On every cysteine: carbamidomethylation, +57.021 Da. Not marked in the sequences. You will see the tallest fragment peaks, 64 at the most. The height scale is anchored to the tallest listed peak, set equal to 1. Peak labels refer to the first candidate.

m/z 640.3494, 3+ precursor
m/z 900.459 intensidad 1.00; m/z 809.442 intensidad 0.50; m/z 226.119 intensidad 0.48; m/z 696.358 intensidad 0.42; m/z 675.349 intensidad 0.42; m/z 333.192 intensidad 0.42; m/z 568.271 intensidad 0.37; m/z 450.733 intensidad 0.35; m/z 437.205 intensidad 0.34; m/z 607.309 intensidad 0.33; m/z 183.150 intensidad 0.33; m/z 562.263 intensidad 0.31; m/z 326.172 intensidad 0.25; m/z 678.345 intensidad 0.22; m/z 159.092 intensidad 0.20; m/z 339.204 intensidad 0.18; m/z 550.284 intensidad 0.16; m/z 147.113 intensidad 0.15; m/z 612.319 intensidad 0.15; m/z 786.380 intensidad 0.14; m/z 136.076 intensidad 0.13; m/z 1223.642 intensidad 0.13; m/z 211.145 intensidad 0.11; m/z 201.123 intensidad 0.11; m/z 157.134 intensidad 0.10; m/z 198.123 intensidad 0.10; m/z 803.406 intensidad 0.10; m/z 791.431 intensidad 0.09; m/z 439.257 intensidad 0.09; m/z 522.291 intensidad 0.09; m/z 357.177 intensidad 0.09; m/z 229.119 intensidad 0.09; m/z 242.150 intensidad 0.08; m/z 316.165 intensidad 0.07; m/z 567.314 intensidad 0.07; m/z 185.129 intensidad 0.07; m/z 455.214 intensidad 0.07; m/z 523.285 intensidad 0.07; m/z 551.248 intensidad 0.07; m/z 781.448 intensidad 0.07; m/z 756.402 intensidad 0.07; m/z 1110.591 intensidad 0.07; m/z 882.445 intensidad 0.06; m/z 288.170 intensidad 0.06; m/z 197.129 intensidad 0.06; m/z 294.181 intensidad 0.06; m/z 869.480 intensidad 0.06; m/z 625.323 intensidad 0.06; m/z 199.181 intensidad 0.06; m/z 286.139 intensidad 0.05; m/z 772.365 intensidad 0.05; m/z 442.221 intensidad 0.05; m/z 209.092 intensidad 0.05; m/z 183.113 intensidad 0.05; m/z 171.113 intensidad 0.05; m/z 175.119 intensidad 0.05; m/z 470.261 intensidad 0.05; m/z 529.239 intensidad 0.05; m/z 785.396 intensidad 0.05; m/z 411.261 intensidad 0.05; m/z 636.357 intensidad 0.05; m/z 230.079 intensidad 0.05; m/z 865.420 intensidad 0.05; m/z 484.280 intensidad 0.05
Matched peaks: 147.113: y1, 157.134: internal AL-28, 159.092: W immonium, 171.113: internal IG, 183.150: internal PI-28, 185.129: internal AL, 198.123: internal PQ-28, 201.123: internal ID-28, 209.092: b2-18, 211.145: internal PI, 226.119: internal PQ, 229.119: internal ID, 230.079: internal GGD, 242.150: internal QL, 286.139: internal DIG, 316.165: y2-17, 326.172: internal PID, 333.192: y2, 339.204: internal IPQ, 357.177: internal DIGA, 437.205: b4-18, 439.257: internal PIDI, 442.221: y8-17^2+, 450.733: y8^2+, 455.214: b4, 550.284: b5-18, 562.263: y5, 567.314: internal PIDIGA, 568.271: internal PQLGGD, 607.309: b6-18, 625.323: b6, 675.349: y6, 678.345: b7-18, 696.358: b7, 781.448: a8, 785.396: y7-18, 786.380: y7-17, 791.431: b8-18, 803.406: y7, 809.442: b8, 882.445: y8-18, 900.459: y8, 1110.591: y10
Candidate peptides: {"EPIDIGALPIPQLGGDWK": "confident"}
Chemical formula: C89H139N21O26
Precursor mass error: +3.3 ppm
Bond coverage: 10 of 17
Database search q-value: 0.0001
Measured neutral mass: 1918.026 Da
Order not shown by the fragments: E1-D4, I5-G6, P9-I10, G14-D16

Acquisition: The proteins were cleaved with trypsin. The fragments were produced by HCD.